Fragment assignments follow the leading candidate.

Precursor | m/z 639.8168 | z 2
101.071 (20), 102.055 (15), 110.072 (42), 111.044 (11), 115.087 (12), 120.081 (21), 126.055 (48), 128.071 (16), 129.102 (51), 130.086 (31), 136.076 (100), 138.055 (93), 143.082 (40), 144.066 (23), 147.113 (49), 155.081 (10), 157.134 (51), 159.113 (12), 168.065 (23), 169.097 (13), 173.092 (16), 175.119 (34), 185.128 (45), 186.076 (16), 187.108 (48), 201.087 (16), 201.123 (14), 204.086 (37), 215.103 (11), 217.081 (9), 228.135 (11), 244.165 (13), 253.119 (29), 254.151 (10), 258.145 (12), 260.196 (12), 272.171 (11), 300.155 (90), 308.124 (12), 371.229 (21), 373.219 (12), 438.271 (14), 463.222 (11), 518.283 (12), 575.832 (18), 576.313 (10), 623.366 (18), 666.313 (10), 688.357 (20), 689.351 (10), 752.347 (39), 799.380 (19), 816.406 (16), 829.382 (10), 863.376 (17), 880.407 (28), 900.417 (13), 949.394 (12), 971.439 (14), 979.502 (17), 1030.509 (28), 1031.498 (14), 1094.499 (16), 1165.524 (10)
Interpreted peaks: 147.113 y1 +K; 260.196 y2 +L; 518.283 y4 +EE; 752.347 y6 +SM(+15.99); 880.407 y7 +Q; 1094.499 y9 +DV; 1165.524 y10 +A; 185.128 b2 +LA; 300.155 b3 +D; 129.102 y1-H2O; 130.086 y1-NH3; 371.229 y3-H2O; 816.406 y7-CH4SO; 863.376 y7-NH3; 1030.509 y9-CH4SO; 157.134 a2; 101.071 imm. Q; 102.055 imm. E
Match: LADVQSM(+15.99)EELK
P(correct): 99%
Close rivals: none
Theoretical neutral mass: 1277.6173 Da; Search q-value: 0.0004; Neutral mass: 1277.619 Da; Residues whose order the peaks leave open: S6-M7

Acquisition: Taxonomy: Drosophila melanogaster. Proteins were proteolysed with trypsin. Acquired on Q Exactive with HCD.